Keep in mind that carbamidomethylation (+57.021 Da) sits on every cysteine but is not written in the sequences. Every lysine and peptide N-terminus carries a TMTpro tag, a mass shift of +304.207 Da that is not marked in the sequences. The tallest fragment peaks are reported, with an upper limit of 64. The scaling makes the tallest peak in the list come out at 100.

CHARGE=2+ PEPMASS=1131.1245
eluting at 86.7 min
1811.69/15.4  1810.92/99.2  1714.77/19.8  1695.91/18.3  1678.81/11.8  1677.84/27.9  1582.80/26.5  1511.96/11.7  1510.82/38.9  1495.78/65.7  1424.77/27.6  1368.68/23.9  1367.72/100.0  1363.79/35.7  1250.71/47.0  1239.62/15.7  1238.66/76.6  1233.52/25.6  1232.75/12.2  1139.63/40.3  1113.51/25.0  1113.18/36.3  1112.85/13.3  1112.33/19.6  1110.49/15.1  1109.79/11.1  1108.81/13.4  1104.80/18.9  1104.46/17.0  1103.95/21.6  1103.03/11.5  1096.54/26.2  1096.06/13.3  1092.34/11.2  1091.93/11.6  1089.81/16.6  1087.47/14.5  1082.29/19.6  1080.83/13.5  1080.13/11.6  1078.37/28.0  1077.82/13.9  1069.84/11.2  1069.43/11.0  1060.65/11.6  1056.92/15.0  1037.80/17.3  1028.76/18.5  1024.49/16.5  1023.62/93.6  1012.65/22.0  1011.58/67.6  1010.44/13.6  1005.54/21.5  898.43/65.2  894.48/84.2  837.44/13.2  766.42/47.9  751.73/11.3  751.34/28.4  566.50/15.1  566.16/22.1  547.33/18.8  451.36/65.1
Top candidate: GGQGFFLQVEGASIDK
Confidence: 0.99
Modifications: only the fixed ones | Molecular formula: C90[13C]14H163N21[15N]4O30 | Mass error: -0.2 ppm | Bonds covered: 12 of 15 | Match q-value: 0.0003 | Taxon: Streptomyces formicae | Order not shown by the fragments: G1-Q3, G4-F5
Explained peaks: {"451.36": "y_1", "766.42": "y_4", "837.44": "y_5", "894.48": "y_6", "1023.62": "y_7", "1250.71": "y_9", "1363.79": "y_10", "1510.82": "y_11", "547.33": "b_3", "751.34": "b_5", "898.43": "b_6", "1011.58": "b_7", "1139.63": "b_8", "1238.66": "b_9", "1367.72": "b_10", "1424.77": "b_11", "1495.78": "b_12", "1582.80": "b_13", "1695.91": "b_14", "1810.92": "b_15", "1005.54": "y_7-H2O", "1677.84": "b_14-H2O", "1012.65": "b_7+i", "1024.49": "y_7+i", "1239.62": "b_9+i", "1368.68": "b_10+i", "1511.96": "y_11+i", "1678.81": "b_14-H2O+i"}

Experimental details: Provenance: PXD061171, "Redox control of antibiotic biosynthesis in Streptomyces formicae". Material from Streptomyces formicae was analysed. Recorded for this sample: material: whole-cell biomass; medium: SFM agar; time: 5 days growth. The digestion used trypsin. Instrument: Orbitrap Eclipse, CID. Low-resolution MS/MS; allow 0.5 m/z on fragment masses.